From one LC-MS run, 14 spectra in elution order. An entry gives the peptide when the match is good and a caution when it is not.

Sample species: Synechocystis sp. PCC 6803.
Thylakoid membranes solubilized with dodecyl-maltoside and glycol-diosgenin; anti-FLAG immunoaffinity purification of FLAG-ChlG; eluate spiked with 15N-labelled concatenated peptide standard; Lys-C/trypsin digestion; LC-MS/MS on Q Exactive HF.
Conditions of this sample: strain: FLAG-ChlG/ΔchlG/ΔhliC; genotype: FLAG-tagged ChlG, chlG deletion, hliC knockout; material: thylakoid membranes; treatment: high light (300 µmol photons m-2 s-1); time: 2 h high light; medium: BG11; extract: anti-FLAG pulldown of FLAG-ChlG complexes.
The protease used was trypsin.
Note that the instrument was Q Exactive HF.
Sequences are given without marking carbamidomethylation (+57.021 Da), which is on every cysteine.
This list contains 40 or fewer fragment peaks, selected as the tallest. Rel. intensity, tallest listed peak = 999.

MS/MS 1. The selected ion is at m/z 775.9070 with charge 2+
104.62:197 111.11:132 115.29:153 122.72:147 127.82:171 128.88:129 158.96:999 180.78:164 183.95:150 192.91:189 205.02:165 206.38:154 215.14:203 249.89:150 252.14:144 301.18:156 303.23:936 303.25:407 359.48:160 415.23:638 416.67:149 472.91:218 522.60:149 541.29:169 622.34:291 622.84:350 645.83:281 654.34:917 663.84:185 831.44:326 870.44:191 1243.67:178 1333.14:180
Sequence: IEPEHIGM[Oxidation]VIGPGGK picked at isotope +1
Match confidence: low, 60%
Next best: none
Precursor neutral mass: 1549.799 Da (M+1 peak)
Assigned peaks: 415.23 y5 | 831.44 y9 | 541.29 y11++ | 654.34 y13++ | 622.34 y13-CH4SO++ | 645.83 y13-NH3++ | 215.14 a2 | 622.84 y13-CH4SO++ iso1

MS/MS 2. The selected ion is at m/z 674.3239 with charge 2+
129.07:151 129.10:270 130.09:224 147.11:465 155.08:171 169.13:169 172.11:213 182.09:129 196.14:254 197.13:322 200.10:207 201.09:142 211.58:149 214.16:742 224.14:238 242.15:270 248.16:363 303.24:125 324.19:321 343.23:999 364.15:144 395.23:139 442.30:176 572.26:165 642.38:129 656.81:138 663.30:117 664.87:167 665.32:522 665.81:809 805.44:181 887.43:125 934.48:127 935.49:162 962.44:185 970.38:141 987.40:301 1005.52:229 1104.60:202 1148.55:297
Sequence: QASVSDFTEITK and a sodium ion in place of a proton (+21.982 Da), position not fixed by the fragments
Match confidence: low, 40%
Next best: none
Precursor neutral mass: 1346.633 Da
Assigned peaks: 147.11 y1 | 248.16 y2 | 962.44 y8 | 1148.55 y10 | 200.10 b2 | 987.40 b9 | 129.10 y1-H2O | 130.09 y1-NH3 | 343.23 y3-H2O | 182.09 b2-H2O | 970.38 b9-NH3 | 172.11 a2 | 665.32 precursor-H2O++ | 665.81 precursor-NH3++ | 364.15 internal-DFT

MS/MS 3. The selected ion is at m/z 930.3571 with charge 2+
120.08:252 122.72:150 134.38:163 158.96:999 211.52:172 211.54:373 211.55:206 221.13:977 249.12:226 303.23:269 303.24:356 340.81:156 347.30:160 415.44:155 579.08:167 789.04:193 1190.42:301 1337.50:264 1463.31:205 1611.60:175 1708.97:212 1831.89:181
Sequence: TFTGDFDDDDDYYNR picked at isotope +1
Match confidence: low, 60%
Next best: none
Precursor neutral mass: 1858.700 Da (M+1 peak)
Assigned peaks: 1190.42 y9 | 1337.50 y10 | 249.12 b2 | 221.13 a2 | 120.08 Imm-F

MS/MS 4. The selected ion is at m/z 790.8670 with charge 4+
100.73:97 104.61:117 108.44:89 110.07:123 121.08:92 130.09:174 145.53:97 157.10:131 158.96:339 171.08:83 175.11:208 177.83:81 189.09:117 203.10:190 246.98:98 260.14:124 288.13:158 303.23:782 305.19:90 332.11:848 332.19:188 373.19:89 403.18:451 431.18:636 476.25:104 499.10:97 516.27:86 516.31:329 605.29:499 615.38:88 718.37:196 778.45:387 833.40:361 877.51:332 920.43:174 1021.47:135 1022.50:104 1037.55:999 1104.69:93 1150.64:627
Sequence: TTTWIWNLHANAHDFDSQTSDLEDVSR picked at isotope +1
Match confidence: high, 90%
Next best: none
Mods: none | Chemical formula: C137H199N39O48 | Bonds covered: 7 of 26 | Source protein: Photosystem I P700 chlorophyll a apoprotein A1 (psaA, P29254) | Protein positions: 44-70 | Precursor neutral mass: 3159.439 Da (M+1 peak)
Assigned peaks: 476.25 y4 | 605.29 y5 | 718.37 y6 | 833.40 y7 | 920.43 y8 | 1021.47 y9 | 203.10 b2 | 175.11 a2 | 110.07 Imm-H

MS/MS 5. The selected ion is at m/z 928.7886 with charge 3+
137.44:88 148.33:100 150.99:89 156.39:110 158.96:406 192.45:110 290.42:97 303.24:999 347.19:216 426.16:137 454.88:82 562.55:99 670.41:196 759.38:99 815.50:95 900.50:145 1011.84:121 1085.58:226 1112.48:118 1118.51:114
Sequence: QENALESPENLDLDQGQTEPLLAEK picked at isotope +3
Match confidence: low, 60%
Next best: none
Precursor neutral mass: 2783.344 Da (M+3 peak)
Assigned peaks: 347.19 y3 | 670.41 y6 | 900.50 y8 | 1085.58 y10 | 1112.48 b10 | 426.16 b4-NH3

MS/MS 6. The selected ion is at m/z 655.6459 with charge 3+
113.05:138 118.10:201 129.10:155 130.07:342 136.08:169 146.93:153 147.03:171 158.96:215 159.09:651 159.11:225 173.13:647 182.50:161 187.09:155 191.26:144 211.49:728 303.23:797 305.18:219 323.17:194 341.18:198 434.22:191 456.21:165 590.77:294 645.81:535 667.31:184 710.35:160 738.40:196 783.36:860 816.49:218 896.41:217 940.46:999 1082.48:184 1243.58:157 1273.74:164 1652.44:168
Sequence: SLASHLGDDWVYWETGK picked at isotope +1
Match confidence: high, 90%
Next best: none
Mods: none | Chemical formula: C90H126N22O28 | Bonds covered: 5 of 16 | Source protein: Penicillin-binding protein 4 (pbp, P74200) | Protein positions: 353-369 | Precursor neutral mass: 1963.916 Da (M+1 peak)
Assigned peaks: 305.18 y3 | 434.22 y4 | 783.36 y6 | 896.41 b9 | 1082.48 b10 | 129.10 y1-H2O | 341.18 b4-H2O | 173.13 a2 | 136.08 Imm-Y | 159.09 Imm-W

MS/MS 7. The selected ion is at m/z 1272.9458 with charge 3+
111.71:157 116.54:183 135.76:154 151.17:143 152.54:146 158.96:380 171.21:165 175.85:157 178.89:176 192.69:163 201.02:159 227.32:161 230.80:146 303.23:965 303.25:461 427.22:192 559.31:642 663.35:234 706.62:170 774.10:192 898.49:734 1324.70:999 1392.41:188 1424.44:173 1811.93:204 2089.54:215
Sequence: QLSSGATSLTEEPSNGSTEAVVESEPSLEPELPVESK picked at isotope +2
Match confidence: low, 45%
Next best: QLSSGATSLTEEPSN[Deamidated]GSTEAVVESEPSLEPELPVESK picked at isotope +1 (very low, 15%)
Deamidation and a 13C precursor both add about 1 Da.
Precursor neutral mass: 3815.816 Da (M+2 peak)
Assigned peaks (top candidate): 559.31 y5 | 898.49 y8 | 1324.70 y12 | 427.22 internal-EPSL

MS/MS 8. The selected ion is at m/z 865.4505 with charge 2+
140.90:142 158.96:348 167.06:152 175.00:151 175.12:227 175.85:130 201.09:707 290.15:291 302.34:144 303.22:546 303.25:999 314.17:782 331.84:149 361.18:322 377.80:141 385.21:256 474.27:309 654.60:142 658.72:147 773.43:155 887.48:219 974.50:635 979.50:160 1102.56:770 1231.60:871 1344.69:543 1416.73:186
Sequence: AELALEQSNWLLADR picked at isotope +1
Match confidence: very high, 99%
Next best: none
Mods: none | Chemical formula: C76H121N21O25 | Bonds covered: 12 of 14 | Source protein: Slr1724 protein (slr1724, P73856) | Protein positions: 138-152 | Precursor neutral mass: 1728.886 Da (M+1 peak)
Assigned peaks: 175.12 y1 | 290.15 y2 | 361.18 y3 | 474.27 y4 | 773.43 y6 | 887.48 y7 | 974.50 y8 | 1102.56 y9 | 1231.60 y10 | 1344.69 y11 | 201.09 b2 | 314.17 b3 | 385.21 b4

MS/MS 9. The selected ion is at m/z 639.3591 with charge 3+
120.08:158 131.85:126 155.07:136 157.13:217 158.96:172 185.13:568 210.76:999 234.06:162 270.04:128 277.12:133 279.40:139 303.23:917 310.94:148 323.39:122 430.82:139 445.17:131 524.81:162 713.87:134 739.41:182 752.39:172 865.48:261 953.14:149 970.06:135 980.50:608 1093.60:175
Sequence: no peptide assigned
Precursor neutral mass: 1915.055 Da

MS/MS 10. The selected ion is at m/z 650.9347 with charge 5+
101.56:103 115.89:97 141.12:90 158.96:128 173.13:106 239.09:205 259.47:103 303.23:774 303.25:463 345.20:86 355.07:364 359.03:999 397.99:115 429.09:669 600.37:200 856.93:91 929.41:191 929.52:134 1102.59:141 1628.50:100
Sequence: SNDHIYAQVIDDVAQHTLAAASTLDPDLKK picked at isotope +1
Match confidence: low, 60%
Next best: none
Precursor neutral mass: 3249.637 Da (M+1 peak)
Assigned peaks: 600.37 y5 | 929.52 y8 | 929.41 b8 | 1102.59 y21-H2O++

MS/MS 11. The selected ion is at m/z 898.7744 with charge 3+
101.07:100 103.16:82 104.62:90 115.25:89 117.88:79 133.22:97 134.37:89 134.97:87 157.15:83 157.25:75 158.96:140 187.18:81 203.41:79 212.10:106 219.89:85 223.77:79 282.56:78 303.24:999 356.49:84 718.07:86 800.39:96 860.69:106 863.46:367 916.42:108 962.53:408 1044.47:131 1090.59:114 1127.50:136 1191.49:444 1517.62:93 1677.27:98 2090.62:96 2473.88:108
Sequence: N[Deamidated]GVHIIDLVQTAQLM[Oxidation]EDAYEYVR
Match confidence: moderate, 75%
Next best: none
Precursor neutral mass: 2693.301 Da
Assigned peaks: 800.39 y6 | 1044.47 y8 | 1191.49 y9 | 916.42 y15++ | 863.46 b8 | 962.53 b9 | 1090.59 b10 | 1127.50 y9-CH4SO | 101.07 Imm-Q

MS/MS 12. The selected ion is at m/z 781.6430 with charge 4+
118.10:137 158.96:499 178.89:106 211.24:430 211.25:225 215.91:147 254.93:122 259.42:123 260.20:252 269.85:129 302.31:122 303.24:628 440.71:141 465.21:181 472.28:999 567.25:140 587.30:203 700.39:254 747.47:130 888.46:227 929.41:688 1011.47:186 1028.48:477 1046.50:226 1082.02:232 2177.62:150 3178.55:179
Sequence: SNDHIYAQVIDDVAQHTLAAASTLDPDLK picked at isotope +2
Match confidence: high, 90%
Next best: none
Mods: none | Chemical formula: C135H213N37O48 | Bonds covered: 10 of 28 | Source protein: Large ribosomal subunit protein uL18 (rplR, P73305) | Protein positions: 34-62 | Precursor neutral mass: 3122.543 Da (M+2 peak)
Assigned peaks: 260.20 y2 | 472.28 y4 | 587.30 y5 | 700.39 y6 | 888.46 y8 | 567.25 b5 | 929.41 b8 | 465.21 b8++ | 1028.48 b9 | 1046.50 b19++ | 1082.02 b20++

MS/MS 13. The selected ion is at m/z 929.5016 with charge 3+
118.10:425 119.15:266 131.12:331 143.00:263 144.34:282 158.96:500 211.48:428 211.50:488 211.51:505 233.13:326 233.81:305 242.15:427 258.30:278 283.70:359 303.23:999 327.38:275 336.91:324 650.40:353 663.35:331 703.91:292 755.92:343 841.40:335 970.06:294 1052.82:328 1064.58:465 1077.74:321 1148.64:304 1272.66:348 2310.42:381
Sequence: IQPYGVFVEIEGVTGLLHVSQVSGTR picked at isotope +1
Match confidence: low, 60%
Next best: none
Precursor neutral mass: 2785.483 Da (M+1 peak)
Assigned peaks: 755.92 y15++ | 1064.58 y20++ | 1272.66 y24++ | 242.15 b2

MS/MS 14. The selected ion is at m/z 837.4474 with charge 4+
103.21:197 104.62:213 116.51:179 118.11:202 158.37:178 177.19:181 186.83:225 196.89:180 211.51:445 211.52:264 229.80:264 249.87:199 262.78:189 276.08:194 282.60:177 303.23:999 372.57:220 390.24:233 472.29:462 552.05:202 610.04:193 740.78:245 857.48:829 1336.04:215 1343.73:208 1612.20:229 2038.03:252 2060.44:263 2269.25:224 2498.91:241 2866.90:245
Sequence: YILAPAGLQVGM[Oxidation]TVIAGEEAPFEIGNTLPLSR picked at isotope +3
Match confidence: low, 60%
Next best: none
Precursor neutral mass: 3345.760 Da (M+3 peak)
Assigned peaks: 472.29 y4 | 857.48 y8 | 1343.73 y12 | 390.24 b3